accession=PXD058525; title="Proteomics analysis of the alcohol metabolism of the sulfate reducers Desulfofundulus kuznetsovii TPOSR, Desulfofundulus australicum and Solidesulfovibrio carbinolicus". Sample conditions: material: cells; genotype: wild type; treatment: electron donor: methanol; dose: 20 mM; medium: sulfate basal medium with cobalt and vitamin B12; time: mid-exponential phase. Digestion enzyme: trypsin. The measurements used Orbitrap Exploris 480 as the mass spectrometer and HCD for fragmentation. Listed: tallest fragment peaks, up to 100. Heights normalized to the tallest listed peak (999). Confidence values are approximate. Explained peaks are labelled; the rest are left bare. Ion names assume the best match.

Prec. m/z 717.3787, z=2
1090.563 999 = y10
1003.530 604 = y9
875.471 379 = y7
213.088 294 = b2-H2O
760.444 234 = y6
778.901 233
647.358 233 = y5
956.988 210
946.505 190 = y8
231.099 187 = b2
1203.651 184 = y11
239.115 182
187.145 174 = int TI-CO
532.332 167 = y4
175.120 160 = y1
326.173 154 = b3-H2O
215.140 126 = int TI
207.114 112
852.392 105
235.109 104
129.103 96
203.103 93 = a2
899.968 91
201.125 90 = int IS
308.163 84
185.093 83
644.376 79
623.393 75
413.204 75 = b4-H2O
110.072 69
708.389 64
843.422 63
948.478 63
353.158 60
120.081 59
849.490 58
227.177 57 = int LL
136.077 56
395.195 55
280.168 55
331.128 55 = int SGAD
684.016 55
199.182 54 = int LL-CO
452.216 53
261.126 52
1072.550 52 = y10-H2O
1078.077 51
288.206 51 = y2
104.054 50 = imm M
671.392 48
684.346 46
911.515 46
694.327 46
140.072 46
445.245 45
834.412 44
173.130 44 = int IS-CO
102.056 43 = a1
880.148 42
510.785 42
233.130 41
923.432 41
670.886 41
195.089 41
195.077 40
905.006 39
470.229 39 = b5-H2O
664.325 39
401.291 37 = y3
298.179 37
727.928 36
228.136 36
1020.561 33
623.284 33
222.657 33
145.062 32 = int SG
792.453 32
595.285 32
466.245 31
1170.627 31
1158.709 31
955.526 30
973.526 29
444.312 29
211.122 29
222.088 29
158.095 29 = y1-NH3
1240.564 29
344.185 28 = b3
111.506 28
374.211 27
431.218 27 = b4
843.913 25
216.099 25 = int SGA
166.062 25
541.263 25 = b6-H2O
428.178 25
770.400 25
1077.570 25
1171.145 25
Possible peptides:
#1 ETISGADIDMLLR [90%]
Elemental formula: C60H104N16O22S; Calculated monoisotopic mass: 1432.7232 Da; Error: +13.7 ppm; Matched intensity: 57%; Observed mass: 1432.743 Da; Residues whose order the peaks leave open: E1-T2
Further peaks fit a co-eluting peptide: SFMPYLAVNTTAGTASEMTR, 3+, precursor 716.68. Ions: 235.109 is b2; 623.284 is y5; 694.327 is y6; 852.392 is y8; 923.432 is y9